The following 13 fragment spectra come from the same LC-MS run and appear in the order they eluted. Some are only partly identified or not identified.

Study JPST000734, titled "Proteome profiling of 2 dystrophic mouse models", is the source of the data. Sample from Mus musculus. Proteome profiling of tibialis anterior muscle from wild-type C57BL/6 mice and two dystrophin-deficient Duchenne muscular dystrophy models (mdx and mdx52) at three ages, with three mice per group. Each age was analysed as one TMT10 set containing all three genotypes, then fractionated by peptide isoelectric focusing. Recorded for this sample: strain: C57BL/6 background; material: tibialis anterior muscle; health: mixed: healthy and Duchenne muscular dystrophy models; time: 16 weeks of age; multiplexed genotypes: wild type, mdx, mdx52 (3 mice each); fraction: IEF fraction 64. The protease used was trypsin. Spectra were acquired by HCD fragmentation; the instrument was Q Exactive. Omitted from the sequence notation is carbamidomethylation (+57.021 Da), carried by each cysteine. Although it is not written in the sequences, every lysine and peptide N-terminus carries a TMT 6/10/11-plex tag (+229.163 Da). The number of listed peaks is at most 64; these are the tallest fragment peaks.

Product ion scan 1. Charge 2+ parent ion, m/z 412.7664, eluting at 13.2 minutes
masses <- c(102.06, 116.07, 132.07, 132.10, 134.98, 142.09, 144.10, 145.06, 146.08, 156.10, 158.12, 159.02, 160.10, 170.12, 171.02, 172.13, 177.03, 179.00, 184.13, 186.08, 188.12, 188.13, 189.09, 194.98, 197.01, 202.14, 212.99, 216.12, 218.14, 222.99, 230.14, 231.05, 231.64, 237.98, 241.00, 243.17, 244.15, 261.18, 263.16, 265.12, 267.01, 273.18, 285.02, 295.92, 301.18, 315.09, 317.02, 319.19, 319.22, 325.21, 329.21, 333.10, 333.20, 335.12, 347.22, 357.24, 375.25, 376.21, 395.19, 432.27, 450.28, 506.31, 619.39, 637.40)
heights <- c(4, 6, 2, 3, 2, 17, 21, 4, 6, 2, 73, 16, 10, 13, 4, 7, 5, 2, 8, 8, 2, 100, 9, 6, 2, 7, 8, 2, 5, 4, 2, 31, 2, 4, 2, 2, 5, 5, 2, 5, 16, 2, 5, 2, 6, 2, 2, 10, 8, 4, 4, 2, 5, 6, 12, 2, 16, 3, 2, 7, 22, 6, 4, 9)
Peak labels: no assignments
Best candidate: not identified

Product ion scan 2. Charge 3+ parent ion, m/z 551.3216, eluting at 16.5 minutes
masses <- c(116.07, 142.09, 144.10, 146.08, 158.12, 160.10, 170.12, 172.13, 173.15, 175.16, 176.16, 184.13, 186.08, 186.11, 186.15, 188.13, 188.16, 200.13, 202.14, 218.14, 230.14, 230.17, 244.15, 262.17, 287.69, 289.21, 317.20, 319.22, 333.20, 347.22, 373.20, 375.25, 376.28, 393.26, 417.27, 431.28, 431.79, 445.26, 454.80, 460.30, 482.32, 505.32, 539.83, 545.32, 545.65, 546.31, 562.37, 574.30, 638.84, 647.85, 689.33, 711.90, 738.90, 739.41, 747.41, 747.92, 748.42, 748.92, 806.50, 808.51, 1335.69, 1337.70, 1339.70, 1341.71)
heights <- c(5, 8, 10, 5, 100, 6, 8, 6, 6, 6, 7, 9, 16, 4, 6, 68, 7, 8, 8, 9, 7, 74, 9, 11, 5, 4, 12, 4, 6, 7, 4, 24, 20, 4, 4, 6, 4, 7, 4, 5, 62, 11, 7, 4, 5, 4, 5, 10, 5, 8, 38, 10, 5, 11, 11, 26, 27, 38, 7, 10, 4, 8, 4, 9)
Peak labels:
  376.28 y1 +K
  505.32 y2 +E
  431.79 y3++ +K
  482.32 y4++ +T
  539.83 y5++ +D
  317.20 b1 +S
  445.26 b2 +Q
  574.30 b3 +E
  689.33 b4 +D
  638.84 b7++ +TKE
  244.15 y2-H2O++
  289.21 a1
  417.27 a2
  546.31 a3
  545.32 prec-H2O+++
  545.65 prec-NH3+++
  230.17 whole tag
Best candidate: SQEDTKEK
Probability: 0.99
Chemical formula: C62[13C]12H125N14[15N]3O24 | Monoisotopic mass: 1650.9397 Da | Protein match: Snurportin-1 (Snupn, Q80W37)

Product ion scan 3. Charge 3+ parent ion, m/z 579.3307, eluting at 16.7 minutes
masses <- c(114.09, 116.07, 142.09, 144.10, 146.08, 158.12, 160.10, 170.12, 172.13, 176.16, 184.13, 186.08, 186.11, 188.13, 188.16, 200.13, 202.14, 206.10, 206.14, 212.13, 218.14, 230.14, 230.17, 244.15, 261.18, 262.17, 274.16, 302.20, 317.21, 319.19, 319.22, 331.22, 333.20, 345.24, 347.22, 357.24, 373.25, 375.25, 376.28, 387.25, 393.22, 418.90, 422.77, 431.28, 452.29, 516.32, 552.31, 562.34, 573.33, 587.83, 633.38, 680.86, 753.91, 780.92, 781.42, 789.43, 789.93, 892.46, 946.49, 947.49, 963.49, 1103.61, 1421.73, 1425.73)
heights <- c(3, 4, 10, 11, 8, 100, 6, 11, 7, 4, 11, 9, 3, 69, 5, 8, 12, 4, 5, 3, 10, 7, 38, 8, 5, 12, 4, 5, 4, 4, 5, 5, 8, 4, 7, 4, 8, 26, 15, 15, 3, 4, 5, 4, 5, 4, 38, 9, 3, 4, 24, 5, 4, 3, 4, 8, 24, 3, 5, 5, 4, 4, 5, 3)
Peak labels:
  376.28 y1 +K
  562.34 y3 +GE
  633.38 y4 +A
  892.46 y7 +SGD
  963.49 y8 +A
  387.25 b3++ +GKE
  422.77 b4++ +A
  1103.61 b7 +SGD
  552.31 b7++
  587.83 b8++ +A
  680.86 b10++ +GE
  244.15 y2-H2O++
  573.33 prec-H2O+++
  230.17 whole tag
Best candidate: GKEASGDAGEK
Probability: 0.95
Chemical formula: C65[13C]12H129N16[15N]3O25 | Monoisotopic mass: 1734.9721 Da | Protein match: Nucleolar RNA helicase 2 (Ddx21, Q9JIK5)

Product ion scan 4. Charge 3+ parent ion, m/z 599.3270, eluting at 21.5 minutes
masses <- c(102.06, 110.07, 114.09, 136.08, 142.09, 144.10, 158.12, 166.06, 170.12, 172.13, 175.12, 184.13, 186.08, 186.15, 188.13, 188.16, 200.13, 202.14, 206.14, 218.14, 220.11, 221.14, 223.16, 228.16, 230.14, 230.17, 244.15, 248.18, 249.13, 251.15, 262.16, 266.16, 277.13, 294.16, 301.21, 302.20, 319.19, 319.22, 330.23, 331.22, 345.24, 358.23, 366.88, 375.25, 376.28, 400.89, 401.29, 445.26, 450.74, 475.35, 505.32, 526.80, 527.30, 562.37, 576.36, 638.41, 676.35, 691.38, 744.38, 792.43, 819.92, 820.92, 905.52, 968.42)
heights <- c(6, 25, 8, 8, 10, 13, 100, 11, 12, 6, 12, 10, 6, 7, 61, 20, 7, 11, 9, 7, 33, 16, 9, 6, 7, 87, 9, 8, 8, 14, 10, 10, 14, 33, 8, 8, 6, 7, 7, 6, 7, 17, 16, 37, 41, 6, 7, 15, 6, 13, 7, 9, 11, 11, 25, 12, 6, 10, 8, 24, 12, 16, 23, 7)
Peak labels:
  376.28 y1 +K
  475.35 y2 +V
  638.41 y3 +Y
  526.80 y6++ +REE
  358.23 b1 +Q
  445.26 b2 +S
  744.38 b5 +PSD
  450.74 b6++ +R
  330.23 a1
  102.06 Imm-E
  136.08 Imm-Y
  230.17 whole tag
  527.30 y6++ isotope
Best candidate: QSPSDREEYVK
Probability: 0.90
Chemical formula: C72[13C]8H128N18[15N]2O26 | Monoisotopic mass: 1794.9518 Da | Protein match: Anoctamin-1 (Ano1, Q8BHY3)

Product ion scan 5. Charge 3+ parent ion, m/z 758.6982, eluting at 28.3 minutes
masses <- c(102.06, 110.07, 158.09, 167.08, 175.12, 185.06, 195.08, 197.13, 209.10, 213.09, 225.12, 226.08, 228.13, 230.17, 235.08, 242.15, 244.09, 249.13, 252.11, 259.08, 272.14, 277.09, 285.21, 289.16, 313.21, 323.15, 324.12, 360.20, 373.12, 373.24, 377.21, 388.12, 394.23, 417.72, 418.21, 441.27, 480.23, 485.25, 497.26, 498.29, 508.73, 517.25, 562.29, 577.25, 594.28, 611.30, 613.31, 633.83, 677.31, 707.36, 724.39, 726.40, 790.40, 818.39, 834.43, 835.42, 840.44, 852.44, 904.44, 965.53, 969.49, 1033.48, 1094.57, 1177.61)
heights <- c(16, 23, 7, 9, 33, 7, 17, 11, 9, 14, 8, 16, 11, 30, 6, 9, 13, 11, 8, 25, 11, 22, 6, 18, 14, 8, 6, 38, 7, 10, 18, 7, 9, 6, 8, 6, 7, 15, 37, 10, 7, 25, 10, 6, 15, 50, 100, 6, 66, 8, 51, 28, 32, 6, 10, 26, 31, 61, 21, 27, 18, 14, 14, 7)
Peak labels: no assignments
Best candidate: unknown

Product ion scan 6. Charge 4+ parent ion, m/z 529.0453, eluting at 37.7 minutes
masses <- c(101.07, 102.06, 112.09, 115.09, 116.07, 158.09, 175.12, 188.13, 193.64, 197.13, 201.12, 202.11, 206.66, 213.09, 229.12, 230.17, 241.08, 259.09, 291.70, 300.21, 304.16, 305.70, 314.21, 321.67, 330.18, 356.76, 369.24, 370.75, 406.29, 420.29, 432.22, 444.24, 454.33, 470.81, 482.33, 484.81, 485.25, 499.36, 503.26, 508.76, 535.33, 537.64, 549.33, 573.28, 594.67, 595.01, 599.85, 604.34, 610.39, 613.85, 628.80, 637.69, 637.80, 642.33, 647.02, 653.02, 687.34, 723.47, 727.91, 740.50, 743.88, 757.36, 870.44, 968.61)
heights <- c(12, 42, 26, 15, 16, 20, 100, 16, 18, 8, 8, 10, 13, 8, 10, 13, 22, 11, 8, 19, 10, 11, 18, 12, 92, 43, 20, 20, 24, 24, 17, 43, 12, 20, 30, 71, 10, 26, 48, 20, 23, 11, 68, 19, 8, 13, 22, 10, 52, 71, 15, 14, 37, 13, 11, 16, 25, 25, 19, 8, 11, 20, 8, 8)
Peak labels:
  175.12 y1 +R
  304.16 y2 +E
  432.22 y3 +Q
  503.26 y4 +A
  330.18 y5++ +R
  444.24 y7++ +LD
  508.76 y8++ +E
  573.28 y9++ +E
  637.80 y10++ +E
  687.34 y11++ +V
  743.88 y12++ +L
  193.64 b1++ +R
  499.36 b2 +I
  314.21 b3++ +Q
  740.50 b4 +L
  370.75 b4++
  420.29 b5++ +V
  968.61 b6 +E
  484.81 b6++
  549.33 b7++ +E
  613.85 b8++ +E
  727.91 b10++ +LD
  537.64 b11+++ +R
  647.02 b14+++ +AQE
  158.09 y1-NH3
  485.25 y4-H2O
  642.33 y5-NH3
  321.67 y5-NH3++
  757.36 y6-NH3
  870.44 y7-NH3
  628.80 y10-H2O++
  482.33 b2-NH3
  610.39 b3-NH3
  305.70 b3-NH3++
  723.47 b4-NH3
  201.12 int. VE-CO
  229.12 int. VE
  241.08 int. EE-H2O
  259.09 int. EE
  101.07 Imm-Q
  102.06 Imm-E
  112.09 Imm-R-NH3
  230.17 whole tag
Best candidate: RIQLVEEELDRAQER
Probability: 0.99
Chemical formula: C86[13C]4H154N27[15N]O30 | Monoisotopic mass: 2112.1490 Da

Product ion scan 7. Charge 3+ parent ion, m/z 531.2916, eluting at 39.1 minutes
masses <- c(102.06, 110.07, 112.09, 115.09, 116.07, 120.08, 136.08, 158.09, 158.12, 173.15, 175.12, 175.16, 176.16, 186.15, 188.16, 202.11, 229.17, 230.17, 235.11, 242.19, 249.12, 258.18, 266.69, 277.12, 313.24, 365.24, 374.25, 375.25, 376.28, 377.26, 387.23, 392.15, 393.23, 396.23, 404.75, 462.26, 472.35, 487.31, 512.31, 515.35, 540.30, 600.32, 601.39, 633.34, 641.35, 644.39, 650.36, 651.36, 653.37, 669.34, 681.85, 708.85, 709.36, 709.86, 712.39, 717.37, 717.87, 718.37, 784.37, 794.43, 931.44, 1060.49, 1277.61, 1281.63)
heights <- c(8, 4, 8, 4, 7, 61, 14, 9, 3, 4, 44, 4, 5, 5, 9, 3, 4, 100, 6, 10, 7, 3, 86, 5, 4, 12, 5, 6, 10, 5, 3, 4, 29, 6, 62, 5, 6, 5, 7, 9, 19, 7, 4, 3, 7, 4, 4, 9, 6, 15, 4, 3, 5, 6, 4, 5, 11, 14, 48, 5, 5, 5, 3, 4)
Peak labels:
  175.12 y1 +R
  266.69 y2++ +K
  404.75 y4++ +FE
  462.26 y5++ +D
  600.32 y7++ +FE
  393.23 b1 +Y
  540.30 b2 +F
  669.34 b3 +E
  784.37 b4 +D
  931.44 b5 +F
  1060.49 b6 +E
  158.09 y1-NH3
  515.35 y2-NH3
  258.18 y2-NH3++
  644.39 y3-NH3
  396.23 y4-NH3++
  365.24 a1
  512.31 a2
  641.35 a3
  249.12 int. FE-CO
  277.12 int. FE
  392.15 int. FED
  487.31 int. EK
  102.06 Imm-E
  112.09 Imm-R-NH3
  120.08 Imm-F
  136.08 Imm-Y
  230.17 whole tag
Best candidate: YFEDFEKR
Probability: 0.99
Chemical formula: C69[13C]8H112N14[15N]2O20 | Monoisotopic mass: 1590.8448 Da | Protein match: DNA polymerase beta (Polb, Q8K409)

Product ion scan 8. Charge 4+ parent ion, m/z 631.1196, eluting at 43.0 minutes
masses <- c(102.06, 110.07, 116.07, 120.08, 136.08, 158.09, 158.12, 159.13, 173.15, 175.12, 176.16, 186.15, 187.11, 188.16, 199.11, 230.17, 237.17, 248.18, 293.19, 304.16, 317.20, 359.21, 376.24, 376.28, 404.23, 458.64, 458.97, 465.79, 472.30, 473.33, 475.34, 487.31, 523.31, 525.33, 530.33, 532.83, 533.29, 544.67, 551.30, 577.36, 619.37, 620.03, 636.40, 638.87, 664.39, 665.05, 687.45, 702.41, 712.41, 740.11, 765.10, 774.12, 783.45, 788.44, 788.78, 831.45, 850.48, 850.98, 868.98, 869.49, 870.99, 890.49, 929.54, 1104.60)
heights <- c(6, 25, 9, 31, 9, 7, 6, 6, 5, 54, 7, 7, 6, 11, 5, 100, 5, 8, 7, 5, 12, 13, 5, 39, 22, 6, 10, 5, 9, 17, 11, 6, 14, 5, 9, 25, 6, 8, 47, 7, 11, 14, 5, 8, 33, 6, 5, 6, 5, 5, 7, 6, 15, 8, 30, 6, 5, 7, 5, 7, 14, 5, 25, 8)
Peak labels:
  175.12 y1 +R
  304.16 y2 +E
  530.33 y4 +LL
  687.45 y7++ +KKE
  458.64 y7+++
  544.67 y9+++ +EE
  929.54 y11++ +PE
  620.03 y11+++
  317.20 b1 +S
  404.23 b2 +S
  551.30 b3 +F
  664.39 b4 +L
  890.49 b6 +PE
  702.41 b12+++
  740.11 b13+++ +L
  158.09 y1-NH3
  533.29 b3-H2O
  376.24 a2
  523.31 a3
  636.40 a4
  102.06 Imm-E
  120.08 Imm-F
  230.17 whole tag
  458.97 y7+++ isotope
Best candidate: SSFLPEEEKKELLER
Probability: 0.95
Chemical formula: C105[13C]12H192N23[15N]3O34 | Monoisotopic mass: 2520.4408 Da | Protein match: Adenosine deaminase (Ada, P03958)

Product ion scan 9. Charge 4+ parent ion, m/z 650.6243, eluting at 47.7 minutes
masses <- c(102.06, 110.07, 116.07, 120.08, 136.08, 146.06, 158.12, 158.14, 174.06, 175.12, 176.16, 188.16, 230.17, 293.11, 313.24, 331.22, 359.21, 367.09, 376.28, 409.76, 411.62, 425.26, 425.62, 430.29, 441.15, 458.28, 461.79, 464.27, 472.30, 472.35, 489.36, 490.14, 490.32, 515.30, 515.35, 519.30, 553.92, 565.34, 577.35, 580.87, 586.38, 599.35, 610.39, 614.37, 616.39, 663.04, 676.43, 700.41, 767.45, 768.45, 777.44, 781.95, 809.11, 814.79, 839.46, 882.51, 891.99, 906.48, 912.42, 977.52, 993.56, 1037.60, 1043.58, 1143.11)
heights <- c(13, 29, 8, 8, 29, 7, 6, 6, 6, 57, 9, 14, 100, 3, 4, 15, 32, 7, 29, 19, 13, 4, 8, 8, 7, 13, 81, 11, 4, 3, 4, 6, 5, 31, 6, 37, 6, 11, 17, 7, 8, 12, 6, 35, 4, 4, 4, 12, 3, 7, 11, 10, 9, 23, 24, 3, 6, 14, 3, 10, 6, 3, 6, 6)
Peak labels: no assignments
Best candidate: unidentified

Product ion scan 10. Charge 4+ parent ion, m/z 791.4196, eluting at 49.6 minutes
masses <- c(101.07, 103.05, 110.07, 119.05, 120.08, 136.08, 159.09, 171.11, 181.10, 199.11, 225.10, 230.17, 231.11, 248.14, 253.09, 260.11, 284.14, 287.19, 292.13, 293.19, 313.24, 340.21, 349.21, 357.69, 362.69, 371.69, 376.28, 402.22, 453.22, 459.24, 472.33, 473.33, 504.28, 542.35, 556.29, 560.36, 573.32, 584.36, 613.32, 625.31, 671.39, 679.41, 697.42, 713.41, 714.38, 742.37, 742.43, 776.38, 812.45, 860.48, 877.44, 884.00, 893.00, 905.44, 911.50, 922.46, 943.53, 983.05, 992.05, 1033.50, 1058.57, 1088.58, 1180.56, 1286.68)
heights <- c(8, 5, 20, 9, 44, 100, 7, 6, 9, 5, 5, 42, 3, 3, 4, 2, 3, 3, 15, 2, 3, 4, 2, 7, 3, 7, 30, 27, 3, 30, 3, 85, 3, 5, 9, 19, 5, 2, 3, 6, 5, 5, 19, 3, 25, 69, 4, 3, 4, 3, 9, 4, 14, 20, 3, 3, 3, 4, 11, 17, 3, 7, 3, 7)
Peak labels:
  376.28 y1 +K
  473.33 y2 +P
  560.36 y3 +S
  697.42 y4 +H
  349.21 y4++
  812.45 y5 +D
  893.00 y11++
  943.53 y12++ +T
  992.05 y13++ +P
  287.19 b1 +G
  402.22 b2 +D
  459.24 b3 +G
  556.29 b4 +P
  742.37 b5 +W
  905.44 b6 +Y
  1033.50 b7 +Q
  1180.56 b8 +F
  542.35 y3-H2O
  679.41 y4-H2O
  340.21 y4-H2O++
  884.00 y11-H2O++
  983.05 y13-H2O++
  714.38 a5
  877.44 a6
  171.11 int. PT-CO
  181.10 int. PT-H2O
  199.11 int. PT
  225.10 int. HS
  253.09 int. DH
  284.14 int. PW
  292.13 int. YQ
  584.36 int. PEK
  713.41 int. PEKE
  860.48 int. PEKEF
  911.50 int. PTPEKE
  101.07 Imm-Q
  110.07 Imm-H
  120.08 Imm-F
  136.08 Imm-Y
  159.09 Imm-W
  230.17 whole tag
Best candidate: GDGPWYQFPTPEKEFIDHSPK
Probability: 0.99
Chemical formula: C140[13C]12H219N30[15N]3O40 | Monoisotopic mass: 3161.6431 Da | Protein match: NADH dehydrogenase [ubiquinone] 1 beta subcomplex subunit 5, mitochondrial (Ndufb5, Q9CQH3)

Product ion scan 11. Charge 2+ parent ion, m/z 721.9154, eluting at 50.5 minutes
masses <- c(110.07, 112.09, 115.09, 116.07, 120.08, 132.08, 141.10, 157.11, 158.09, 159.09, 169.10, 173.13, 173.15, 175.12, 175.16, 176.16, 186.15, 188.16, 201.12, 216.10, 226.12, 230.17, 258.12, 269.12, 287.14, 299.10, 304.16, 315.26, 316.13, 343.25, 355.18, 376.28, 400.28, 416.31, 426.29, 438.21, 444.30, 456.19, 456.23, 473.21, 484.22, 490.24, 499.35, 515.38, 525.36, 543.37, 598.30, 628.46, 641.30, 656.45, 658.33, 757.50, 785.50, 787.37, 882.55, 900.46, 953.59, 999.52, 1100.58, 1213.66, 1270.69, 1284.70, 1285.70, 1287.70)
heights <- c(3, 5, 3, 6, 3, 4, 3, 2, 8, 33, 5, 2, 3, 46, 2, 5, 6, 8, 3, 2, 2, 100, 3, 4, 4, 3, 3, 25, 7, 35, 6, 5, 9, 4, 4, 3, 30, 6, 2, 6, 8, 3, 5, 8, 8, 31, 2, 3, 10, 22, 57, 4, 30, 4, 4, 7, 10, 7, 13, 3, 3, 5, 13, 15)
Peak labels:
  175.12 y1 +R
  304.16 y2 +E
  490.24 y3 +W
  658.33 y5 +PA
  787.37 y6 +E
  900.46 y7 +I
  999.52 y8 +V
  1100.58 y9 +T
  343.25 b1 +L
  444.30 b2 +T
  543.37 b3 +V
  656.45 b4 +I
  785.50 b5 +E
  882.55 b6 +P
  953.59 b7 +A
  157.11 y1-H2O
  158.09 y1-NH3
  287.14 y2-NH3
  473.21 y3-NH3
  641.30 y5-NH3
  426.29 b2-H2O
  525.36 b3-H2O
  315.26 a1
  416.31 a2
  515.38 a3
  628.46 a4
  757.50 a5
  141.10 int. PA-CO
  169.10 int. PA
  173.13 int. TV-CO
  201.12 int. TV
  258.12 int. AW
  316.13 int. WE
  355.18 int. PAW
  484.22 int. EPAW
  112.09 Imm-R-NH3
  159.09 Imm-W
  230.17 whole tag
Best candidate: LTVIEPAWER
Probability: 0.99
Chemical formula: C64[13C]4H108N15[15N]O18 | Monoisotopic mass: 1441.8132 Da | Protein match: Titin (Ttn, A2ASS6)

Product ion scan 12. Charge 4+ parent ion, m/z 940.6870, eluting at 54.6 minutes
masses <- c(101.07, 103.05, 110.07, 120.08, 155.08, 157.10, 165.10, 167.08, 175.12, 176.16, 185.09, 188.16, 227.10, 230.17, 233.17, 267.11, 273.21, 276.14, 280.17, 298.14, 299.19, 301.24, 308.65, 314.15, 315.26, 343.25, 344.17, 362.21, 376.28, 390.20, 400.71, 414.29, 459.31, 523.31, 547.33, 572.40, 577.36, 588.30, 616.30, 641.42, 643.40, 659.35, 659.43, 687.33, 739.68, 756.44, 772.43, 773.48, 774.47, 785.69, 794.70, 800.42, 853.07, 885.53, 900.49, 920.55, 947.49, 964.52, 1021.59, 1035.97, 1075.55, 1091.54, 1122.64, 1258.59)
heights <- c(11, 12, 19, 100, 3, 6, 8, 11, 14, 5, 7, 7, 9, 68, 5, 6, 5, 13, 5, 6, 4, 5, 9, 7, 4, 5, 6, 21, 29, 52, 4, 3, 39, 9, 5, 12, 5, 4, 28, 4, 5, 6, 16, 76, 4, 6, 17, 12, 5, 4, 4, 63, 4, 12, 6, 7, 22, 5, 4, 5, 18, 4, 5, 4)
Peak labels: no assignments
Best candidate: no confident match

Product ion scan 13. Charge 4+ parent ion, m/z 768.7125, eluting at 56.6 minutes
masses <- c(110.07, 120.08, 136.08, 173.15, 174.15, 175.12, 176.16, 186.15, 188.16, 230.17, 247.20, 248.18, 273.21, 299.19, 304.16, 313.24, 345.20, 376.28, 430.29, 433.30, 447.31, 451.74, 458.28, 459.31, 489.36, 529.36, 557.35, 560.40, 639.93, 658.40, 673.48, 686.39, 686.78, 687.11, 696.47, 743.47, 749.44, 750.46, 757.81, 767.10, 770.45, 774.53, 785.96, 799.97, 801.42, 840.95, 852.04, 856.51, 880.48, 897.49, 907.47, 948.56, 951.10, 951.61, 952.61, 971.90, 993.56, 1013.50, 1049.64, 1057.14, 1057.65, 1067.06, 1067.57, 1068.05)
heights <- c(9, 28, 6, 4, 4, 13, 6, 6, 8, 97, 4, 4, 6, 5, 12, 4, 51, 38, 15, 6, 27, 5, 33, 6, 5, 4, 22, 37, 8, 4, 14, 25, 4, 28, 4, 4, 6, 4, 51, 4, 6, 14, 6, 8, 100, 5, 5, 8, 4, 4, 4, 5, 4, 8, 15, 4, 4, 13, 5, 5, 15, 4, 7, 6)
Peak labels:
  376.28 y1 +K
  447.31 y2 +A
  560.40 y3 +L
  673.48 y4 +I
  774.53 y5 +T
  639.93 y7++ +FK
  696.47 y8++ +I
  687.11 y11+++ +KFY
  757.81 y13+++ +PD
  345.20 b1 +D
  458.28 b2 +I
  557.35 b3 +V
  686.39 b4 +E
  801.42 b5 +D
  1013.50 b7 +PD
  840.95 b10++ +KFY
  897.49 b11++ +I
  430.29 a2
  529.36 a3
  658.40 a4
  459.31 int. KT
  880.48 int. PDKFY
  993.56 int. PDKFYI
  120.08 Imm-F
  136.08 Imm-Y
  230.17 whole tag
Best candidate: DIVEDPDKFYIFKTILAK
Probability: 0.99
Chemical formula: C135[13C]16H239N25[15N]4O37 | Monoisotopic mass: 3070.8130 Da | Protein match: Sarcalumenin (Srl, Q7TQ48)